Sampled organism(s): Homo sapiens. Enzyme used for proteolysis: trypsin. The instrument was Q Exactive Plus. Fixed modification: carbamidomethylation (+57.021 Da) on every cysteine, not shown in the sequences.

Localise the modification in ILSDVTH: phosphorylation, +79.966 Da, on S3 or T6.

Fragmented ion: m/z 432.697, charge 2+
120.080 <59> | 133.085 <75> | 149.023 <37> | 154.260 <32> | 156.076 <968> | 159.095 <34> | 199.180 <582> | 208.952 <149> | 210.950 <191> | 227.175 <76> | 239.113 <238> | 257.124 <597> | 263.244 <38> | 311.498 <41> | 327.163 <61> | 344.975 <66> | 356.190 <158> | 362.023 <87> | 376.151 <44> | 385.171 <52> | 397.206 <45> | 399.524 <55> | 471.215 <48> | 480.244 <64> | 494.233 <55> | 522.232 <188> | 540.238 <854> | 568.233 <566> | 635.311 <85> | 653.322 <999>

The modification is located at S3, i.e. ILS[Phospho]DVTH. S3, not T6, is consistent with y2 at 257.124, y3 at 356.190 and y4 at 471.215.

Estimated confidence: 99%
Explained peaks: 156.076 y1; 199.180 a2; 227.175 b2; 239.113 y2-18; 257.124 y2; 327.163 y6-98^2; 356.190 y3; 376.151 y6^2; 471.215 y4; 540.238 y5-98; 653.322 y6-98